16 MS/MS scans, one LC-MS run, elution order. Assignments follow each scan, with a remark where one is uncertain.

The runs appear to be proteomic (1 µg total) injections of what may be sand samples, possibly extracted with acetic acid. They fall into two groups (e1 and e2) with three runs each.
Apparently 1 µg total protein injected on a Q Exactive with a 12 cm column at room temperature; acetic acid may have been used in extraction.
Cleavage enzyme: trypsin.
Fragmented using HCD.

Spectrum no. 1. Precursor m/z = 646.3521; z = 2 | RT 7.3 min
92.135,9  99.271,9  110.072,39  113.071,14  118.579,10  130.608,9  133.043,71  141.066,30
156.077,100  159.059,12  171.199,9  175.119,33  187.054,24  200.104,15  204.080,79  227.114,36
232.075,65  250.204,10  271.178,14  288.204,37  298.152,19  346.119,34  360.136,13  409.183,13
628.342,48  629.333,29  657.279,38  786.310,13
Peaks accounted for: no assignments
Putative peptide: unknown

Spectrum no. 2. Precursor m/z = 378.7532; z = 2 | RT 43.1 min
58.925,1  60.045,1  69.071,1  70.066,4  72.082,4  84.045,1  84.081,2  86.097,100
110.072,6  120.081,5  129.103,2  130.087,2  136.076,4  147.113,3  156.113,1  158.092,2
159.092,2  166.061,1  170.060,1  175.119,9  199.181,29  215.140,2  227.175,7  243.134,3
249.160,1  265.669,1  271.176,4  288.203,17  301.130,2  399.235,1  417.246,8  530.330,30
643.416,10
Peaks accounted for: 147.113 [y(1) +K]; 417.246 [y(4) +AAQ]; 530.330 [y(5) +I]; 265.669 [y(5)++]; 643.416 [y(6) +L]; 227.175 [b(2) +LL]; 129.103 [y(1)-H2O]; 130.087 [y(1)-NH3]; 399.235 [y(4)-H2O]; 199.181 [a(2)]; 84.045 [immonium Q-NH3]; 84.081 [immonium K-NH3]; 86.097 [immonium L/I]
Putative peptide: LLIAAQK 0.25; alternatively IILAAQK 0.25; alternatively LLQAIAK 0.10

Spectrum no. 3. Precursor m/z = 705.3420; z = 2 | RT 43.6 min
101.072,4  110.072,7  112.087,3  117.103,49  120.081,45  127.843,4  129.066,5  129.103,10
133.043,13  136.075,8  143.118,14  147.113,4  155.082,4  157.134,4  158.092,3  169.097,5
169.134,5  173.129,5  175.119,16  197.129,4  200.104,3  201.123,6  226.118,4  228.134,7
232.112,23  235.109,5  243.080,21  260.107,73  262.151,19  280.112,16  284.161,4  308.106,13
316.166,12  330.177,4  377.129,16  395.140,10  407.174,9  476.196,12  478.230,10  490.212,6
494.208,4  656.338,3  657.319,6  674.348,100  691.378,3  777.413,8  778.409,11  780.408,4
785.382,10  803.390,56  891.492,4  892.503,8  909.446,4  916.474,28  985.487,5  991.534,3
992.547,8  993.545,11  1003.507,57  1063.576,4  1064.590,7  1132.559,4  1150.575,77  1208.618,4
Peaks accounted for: no assignments
Putative peptide: no peptide assigned

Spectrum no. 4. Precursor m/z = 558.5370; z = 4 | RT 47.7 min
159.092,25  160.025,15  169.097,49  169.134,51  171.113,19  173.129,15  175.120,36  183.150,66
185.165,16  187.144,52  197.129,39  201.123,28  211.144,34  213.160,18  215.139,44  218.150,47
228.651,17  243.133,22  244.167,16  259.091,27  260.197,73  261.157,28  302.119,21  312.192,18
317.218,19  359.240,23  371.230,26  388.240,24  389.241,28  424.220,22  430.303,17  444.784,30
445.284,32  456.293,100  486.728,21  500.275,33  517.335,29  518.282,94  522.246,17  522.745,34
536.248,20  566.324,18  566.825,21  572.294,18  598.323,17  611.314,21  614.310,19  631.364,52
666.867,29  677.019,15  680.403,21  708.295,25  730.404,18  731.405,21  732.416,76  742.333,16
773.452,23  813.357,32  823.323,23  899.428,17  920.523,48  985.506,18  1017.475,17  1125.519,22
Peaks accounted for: no assignments
Putative peptide: not identified

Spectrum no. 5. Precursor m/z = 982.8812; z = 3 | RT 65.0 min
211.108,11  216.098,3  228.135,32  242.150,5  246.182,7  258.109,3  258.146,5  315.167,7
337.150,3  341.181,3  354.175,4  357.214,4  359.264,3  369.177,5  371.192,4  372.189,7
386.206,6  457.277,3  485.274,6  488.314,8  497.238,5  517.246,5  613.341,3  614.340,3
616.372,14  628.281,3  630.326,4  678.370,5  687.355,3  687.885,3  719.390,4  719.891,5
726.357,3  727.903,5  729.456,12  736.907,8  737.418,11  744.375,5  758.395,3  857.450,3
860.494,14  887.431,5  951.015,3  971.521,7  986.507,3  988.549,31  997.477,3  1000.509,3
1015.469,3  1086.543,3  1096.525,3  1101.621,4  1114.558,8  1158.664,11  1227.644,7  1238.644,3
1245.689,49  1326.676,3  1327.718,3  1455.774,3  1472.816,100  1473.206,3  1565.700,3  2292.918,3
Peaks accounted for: no assignments
Putative peptide: unidentified

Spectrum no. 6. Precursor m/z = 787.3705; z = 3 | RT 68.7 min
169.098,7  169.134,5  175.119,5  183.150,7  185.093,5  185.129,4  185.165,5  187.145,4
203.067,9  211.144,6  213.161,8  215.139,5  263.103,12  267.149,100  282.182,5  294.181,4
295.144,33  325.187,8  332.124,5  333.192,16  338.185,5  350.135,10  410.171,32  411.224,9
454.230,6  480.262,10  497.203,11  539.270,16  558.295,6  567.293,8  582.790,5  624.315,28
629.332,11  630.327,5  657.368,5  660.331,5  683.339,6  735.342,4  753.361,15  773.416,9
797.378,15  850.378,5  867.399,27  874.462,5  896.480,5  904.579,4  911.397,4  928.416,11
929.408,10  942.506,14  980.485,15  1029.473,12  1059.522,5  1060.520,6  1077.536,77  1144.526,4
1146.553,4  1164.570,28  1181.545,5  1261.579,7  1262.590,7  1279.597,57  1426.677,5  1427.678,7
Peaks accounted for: no assignments
Putative peptide: unassigned
Some peaks fit a peptide that may have been co-isolated: FFDSPLNEGSFWK (2+), giving 295.144 [b(2)]; 333.192 [y(2)]; 410.171 [b(3)]; 480.262 [y(3)]; 497.203 [b(4)]; 567.293 [y(4)]; 624.315 [y(5)]; 753.361 [y(6)]; 867.399 [y(7)]; 980.485 [y(8)]; 1077.536 [y(9)]; 1164.570 [y(10)]; 1279.597 [y(11)]

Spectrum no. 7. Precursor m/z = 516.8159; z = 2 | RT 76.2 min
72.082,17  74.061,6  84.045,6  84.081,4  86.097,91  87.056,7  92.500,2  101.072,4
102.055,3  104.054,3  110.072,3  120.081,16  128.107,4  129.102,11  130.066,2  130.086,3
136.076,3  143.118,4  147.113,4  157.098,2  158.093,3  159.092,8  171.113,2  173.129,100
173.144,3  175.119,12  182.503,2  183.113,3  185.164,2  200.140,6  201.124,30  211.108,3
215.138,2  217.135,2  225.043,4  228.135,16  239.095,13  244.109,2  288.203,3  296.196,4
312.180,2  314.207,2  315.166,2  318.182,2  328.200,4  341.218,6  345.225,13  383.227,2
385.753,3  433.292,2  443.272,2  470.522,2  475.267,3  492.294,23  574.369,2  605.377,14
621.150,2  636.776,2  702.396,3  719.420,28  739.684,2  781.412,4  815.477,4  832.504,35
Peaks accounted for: 175.119 [y(1) +R]; 288.203 [y(2) +I]; 605.377 [y(5) +GFI]; 719.420 [y(6) +N]; 832.504 [y(7) +L]; 201.124 [b(2) +IS]; 314.207 [b(3) +L]; 158.093 [y(1)-NH3]; 702.396 [y(6)-NH3]; 815.477 [y(7)-NH3]; 183.113 [b(2)-H2O]; 296.196 [b(3)-H2O]; 173.129 [a(2)]; 200.140 [internal LN-CO]; 228.135 [internal LN]; 315.166 [internal SLN]; 318.182 [internal GFI]; 86.097 [immonium L/I]; 87.056 [immonium N]; 120.081 [immonium F]
Putative peptide: ISLNGFIIR 0.75

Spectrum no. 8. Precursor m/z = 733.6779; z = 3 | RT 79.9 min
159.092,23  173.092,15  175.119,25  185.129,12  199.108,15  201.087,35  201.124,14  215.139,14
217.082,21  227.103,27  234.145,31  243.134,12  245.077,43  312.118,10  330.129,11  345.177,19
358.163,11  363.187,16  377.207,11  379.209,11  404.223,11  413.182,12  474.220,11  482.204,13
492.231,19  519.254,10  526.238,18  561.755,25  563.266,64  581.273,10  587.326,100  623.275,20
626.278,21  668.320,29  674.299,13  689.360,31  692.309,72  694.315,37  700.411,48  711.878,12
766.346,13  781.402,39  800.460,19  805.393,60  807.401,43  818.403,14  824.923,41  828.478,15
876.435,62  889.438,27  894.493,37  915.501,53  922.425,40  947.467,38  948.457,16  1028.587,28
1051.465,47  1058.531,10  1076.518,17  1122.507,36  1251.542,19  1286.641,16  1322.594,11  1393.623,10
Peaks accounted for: no assignments
Putative peptide: unidentified

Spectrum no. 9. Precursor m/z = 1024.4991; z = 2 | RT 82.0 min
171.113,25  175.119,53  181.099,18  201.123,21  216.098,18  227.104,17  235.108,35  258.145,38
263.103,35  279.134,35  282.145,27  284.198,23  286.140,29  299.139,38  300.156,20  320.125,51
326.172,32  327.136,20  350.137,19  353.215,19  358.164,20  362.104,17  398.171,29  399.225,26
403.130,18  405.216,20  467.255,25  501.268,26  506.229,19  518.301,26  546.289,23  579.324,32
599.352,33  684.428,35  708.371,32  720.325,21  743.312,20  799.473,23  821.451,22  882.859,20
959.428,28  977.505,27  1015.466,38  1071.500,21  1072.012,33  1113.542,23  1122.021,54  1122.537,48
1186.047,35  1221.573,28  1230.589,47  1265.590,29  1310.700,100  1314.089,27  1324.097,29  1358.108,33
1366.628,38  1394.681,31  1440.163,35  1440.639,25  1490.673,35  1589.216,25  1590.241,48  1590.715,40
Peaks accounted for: no assignments
Putative peptide: unassigned

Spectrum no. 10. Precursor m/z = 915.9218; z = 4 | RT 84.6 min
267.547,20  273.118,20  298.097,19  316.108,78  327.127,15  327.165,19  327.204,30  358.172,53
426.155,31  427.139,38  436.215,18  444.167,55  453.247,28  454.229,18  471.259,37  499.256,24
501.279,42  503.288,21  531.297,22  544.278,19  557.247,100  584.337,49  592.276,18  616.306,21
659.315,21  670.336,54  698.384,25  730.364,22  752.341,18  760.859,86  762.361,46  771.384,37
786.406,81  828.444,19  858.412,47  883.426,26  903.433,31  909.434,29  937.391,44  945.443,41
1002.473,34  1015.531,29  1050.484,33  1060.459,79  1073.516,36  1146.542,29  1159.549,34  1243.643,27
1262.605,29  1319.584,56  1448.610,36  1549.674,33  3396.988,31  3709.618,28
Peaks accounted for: no assignments
Putative peptide: unknown

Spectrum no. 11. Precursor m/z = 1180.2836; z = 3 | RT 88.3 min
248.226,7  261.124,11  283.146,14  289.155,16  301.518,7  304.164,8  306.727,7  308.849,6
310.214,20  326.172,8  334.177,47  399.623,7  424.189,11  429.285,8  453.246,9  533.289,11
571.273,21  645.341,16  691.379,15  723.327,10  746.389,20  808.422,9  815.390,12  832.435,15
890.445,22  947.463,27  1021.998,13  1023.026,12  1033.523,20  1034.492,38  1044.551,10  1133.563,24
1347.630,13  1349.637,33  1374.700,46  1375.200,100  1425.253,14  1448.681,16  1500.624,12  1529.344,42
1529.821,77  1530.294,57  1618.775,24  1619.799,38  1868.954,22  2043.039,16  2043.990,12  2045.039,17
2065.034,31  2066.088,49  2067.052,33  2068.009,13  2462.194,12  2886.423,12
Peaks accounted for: no assignments
Putative peptide: none found

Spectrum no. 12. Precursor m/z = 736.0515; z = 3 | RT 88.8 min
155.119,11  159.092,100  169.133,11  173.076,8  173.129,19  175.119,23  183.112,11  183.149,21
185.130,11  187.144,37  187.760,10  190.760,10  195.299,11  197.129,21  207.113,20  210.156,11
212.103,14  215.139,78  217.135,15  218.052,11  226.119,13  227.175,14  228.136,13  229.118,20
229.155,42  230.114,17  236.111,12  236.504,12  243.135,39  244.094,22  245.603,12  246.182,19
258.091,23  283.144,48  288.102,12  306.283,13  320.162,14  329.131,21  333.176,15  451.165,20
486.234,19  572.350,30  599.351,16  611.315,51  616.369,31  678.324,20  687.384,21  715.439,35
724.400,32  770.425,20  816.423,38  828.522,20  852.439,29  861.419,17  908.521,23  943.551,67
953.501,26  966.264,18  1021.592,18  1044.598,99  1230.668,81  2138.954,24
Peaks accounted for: no assignments
Putative peptide: no peptide assigned
Some peaks fit a peptide that may have been co-isolated: LEWTDLVQELVK (2+), giving 243.135 [b(2)]; 246.182 [y(2)]; 616.369 [y(5)]; 715.439 [y(6)]; 828.522 [y(7)]; 943.551 [y(8)]; 1044.598 [y(9)]; 1230.668 [y(10)]

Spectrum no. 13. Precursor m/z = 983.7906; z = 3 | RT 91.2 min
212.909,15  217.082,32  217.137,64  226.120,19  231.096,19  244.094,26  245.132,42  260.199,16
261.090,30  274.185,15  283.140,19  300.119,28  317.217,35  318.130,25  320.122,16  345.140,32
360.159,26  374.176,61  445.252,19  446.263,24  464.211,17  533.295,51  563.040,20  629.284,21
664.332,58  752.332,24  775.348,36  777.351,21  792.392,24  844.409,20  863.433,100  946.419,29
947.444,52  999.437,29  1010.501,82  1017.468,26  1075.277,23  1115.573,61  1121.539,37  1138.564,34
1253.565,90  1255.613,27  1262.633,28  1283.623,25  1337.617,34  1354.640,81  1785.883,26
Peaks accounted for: no assignments
Putative peptide: unknown

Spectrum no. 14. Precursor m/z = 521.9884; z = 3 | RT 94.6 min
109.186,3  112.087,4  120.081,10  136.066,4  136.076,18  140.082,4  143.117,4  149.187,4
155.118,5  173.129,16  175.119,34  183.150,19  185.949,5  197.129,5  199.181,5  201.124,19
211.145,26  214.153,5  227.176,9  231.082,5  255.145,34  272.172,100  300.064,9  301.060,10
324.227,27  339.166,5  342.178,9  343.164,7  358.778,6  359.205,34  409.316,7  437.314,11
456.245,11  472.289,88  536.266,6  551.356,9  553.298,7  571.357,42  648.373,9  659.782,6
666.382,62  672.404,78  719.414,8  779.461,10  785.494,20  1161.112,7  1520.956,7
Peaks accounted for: no assignments
Putative peptide: no reliable match

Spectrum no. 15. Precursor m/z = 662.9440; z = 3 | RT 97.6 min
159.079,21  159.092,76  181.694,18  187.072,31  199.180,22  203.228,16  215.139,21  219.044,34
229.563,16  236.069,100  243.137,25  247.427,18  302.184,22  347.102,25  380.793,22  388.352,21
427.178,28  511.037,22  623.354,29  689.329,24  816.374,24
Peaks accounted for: 236.069 [y(2) +C(cam)G]; 243.137 [b(2) +IE]; 816.374 [b(7)]; 347.102 [y(3)-H2O]; 215.139 [a(2)]; 187.072 [internal AD]; 159.092 [immonium W]
Putative peptide: IETDVEEWFADVMGEC(cam)G 0.60

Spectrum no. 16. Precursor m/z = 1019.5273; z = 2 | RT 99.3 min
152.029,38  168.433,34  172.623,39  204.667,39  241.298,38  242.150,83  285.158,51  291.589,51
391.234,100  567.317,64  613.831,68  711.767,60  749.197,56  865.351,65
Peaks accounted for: no assignments
Putative peptide: not identified